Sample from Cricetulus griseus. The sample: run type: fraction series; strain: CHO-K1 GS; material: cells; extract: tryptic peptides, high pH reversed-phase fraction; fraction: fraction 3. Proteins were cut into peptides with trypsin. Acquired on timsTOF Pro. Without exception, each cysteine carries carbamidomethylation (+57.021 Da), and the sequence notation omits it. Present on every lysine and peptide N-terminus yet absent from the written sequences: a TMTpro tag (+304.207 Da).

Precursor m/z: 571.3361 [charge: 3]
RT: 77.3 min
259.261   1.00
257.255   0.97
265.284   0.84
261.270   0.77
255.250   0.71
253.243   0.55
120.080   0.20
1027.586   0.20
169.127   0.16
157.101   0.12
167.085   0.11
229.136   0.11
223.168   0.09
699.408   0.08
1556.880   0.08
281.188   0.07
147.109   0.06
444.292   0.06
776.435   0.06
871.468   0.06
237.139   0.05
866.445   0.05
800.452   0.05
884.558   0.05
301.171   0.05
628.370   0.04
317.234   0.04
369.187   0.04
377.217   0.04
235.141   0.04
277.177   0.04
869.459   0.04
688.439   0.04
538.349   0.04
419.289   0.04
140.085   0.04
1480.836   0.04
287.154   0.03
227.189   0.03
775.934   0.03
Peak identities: 538.349 y2, 800.452 y4, 1027.586 b7, 628.370 b3-NH3, 699.408 b4-NH3, 120.080 imm. F
Assignment: RPSAPVDFSK
Confidence: probable, 90%
Close rivals: none
PTMs: only the fixed ones
Elemental formula: C65[13C]14H128N16[15N]4O21
Precursor mass error: -2.9 ppm
Explained intensity: 9%
Bonds covered: 3 of 9
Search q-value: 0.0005
Species: Cricetulus griseus
Precursor neutral mass: 1710.986 Da
Order not shown by the fragments: R1-V6, S9-K10